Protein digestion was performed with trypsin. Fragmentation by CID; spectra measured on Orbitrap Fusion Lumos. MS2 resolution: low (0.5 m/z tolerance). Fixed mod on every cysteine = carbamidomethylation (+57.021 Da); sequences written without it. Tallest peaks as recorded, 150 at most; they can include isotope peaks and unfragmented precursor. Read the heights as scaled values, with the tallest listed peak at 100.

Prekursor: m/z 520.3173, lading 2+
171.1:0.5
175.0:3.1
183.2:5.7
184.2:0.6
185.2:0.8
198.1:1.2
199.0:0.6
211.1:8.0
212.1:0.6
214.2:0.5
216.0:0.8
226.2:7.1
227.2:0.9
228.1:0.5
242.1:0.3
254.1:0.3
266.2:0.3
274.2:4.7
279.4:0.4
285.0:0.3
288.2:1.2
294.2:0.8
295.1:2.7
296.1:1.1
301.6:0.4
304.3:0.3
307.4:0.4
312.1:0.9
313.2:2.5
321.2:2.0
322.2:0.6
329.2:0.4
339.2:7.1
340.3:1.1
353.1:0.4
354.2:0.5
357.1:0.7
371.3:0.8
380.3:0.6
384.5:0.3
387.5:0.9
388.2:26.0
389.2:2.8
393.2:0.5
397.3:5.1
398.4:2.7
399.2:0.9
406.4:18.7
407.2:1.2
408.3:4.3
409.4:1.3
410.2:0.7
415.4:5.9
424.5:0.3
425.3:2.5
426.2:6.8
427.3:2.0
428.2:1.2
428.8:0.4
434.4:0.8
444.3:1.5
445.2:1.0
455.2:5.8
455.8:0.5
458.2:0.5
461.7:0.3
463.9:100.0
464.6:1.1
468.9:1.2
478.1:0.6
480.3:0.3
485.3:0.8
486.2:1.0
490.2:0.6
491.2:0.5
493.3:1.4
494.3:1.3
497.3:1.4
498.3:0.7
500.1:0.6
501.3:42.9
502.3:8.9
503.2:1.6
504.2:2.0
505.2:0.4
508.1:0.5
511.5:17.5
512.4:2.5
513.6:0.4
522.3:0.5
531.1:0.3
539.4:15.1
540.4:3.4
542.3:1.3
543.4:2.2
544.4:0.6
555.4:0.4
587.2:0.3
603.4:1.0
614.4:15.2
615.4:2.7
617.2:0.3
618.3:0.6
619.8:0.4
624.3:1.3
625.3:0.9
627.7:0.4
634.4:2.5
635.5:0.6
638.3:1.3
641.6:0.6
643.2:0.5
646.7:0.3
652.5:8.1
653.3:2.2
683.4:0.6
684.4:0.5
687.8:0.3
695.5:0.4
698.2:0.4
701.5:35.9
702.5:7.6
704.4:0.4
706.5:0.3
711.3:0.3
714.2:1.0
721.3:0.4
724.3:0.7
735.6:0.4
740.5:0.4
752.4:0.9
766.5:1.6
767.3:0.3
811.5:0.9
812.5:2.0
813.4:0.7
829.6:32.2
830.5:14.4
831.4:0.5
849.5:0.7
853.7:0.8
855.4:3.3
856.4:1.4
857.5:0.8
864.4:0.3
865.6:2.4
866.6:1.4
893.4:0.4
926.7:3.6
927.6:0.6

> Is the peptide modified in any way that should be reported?
No, none.

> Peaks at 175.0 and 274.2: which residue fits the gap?
The distance between the peaks is 99.2, which fits the residue mass of valine (V), 99.1.

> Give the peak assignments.
y1 at 175.0 | y2 at 274.2 | y3 at 388.2 | y4 at 501.3 | y5 at 614.4 | y6 at 701.5 | y7 at 829.6 | y7²⁺ at 415.4 | y8 at 926.7 | y8²⁺ at 463.9 | b2 at 211.1 | b3 at 339.2 | b4 at 426.2 | b5 at 539.4 | b6 at 652.5 | b8 at 865.6 | y7-H2O²⁺ at 406.4 | b4-H2O at 408.3 | b6-H2O at 634.4 | a2 at 183.2 | precursor-H2O²⁺ at 511.5 | y3 isotope at 389.2 | b4-H2O isotope at 409.4 | b4 isotope at 427.3 | y4 isotope at 502.3 | b5 isotope at 540.4 | y5 isotope at 615.4 | b6-H2O isotope at 635.5 | b6 isotope at 653.3 | y6 isotope at 702.5 | y7 isotope at 830.5 | b8 isotope at 866.6 | y8 isotope at 927.6

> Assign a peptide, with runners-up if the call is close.
1. LPQSLINVR | 99%